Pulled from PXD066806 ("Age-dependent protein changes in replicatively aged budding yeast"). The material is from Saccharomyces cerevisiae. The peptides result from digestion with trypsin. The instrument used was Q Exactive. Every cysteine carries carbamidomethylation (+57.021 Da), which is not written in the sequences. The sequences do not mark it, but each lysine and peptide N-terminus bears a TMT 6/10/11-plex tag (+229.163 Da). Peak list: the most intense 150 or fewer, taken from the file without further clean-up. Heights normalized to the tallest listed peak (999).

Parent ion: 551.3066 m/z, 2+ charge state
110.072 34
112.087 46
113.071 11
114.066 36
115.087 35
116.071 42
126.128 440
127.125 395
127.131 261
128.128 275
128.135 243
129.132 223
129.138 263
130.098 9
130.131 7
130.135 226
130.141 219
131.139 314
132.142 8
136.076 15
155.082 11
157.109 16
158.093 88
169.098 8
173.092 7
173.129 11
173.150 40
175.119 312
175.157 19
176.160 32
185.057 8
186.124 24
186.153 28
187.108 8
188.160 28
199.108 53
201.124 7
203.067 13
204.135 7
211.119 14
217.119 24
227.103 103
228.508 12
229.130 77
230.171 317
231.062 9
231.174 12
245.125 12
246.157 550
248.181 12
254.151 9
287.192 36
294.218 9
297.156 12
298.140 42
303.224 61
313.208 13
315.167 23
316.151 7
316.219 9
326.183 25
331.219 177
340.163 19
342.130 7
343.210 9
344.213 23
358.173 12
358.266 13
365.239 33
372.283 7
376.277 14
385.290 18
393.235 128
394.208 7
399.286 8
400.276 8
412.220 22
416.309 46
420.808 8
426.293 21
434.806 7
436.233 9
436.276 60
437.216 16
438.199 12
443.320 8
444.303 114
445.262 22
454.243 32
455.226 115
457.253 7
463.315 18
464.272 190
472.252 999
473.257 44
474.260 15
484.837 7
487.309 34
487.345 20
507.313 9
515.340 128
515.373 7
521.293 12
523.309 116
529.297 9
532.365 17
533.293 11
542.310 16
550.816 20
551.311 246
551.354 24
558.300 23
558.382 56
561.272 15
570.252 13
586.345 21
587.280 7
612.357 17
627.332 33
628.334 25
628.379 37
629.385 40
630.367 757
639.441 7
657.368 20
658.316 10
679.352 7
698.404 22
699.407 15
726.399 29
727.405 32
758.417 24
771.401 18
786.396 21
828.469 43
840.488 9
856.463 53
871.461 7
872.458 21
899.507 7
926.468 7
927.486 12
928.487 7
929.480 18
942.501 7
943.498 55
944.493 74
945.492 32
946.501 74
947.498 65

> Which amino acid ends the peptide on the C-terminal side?
Arginine, written R.

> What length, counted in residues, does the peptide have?
The peptide has 8 residues.

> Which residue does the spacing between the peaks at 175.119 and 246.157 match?
It works out to 71.038, which fits alanine (A) (residue mass 71.037).

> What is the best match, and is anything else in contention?
TIADPEAR, 0.99

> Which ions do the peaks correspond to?
imm(R-NH3) 112.087, tag reporter 126.128, tag reporter 127.125, tag reporter 127.131, tag reporter 128.128, tag reporter 128.135, tag reporter 129.132, tag reporter 129.138, tag reporter 130.131, tag reporter 130.135, tag reporter 130.141, tag reporter 131.139, tag reporter M+1 132.142, y1-H2O 157.109, y1-NH3 158.093, y1 175.119, internal PE-CO 199.108, internal PE 227.103, y2-NH3 229.130, intact tag 230.171, intact tag M+1 231.174, y2 246.157, internal PEA 298.140, a1 303.224, b1 331.219, internal DPE 342.130, y3-NH3 358.173, a2 416.309, b2-H2O 426.293, b2 444.303, y4-H2O 454.243, y4-NH3 455.226, y4 472.252, y4 M+1 473.257, y4 M+2 474.260, a3 487.345, b3 515.340, precursor-H2O 2+ 542.310, precursor 2+ 551.311, y5-NH3 570.252, y5 587.280, b4-H2O 612.357, b4 630.367, y6 658.316, y7 771.401, a6 828.469, b6 856.463

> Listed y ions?
y1, y2, y4, y5, y6 and y7.

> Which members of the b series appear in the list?
b1, b2, b3, b4 and b6.

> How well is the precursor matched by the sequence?
Calculated m/z: 551.3087; error: -3.8 ppm.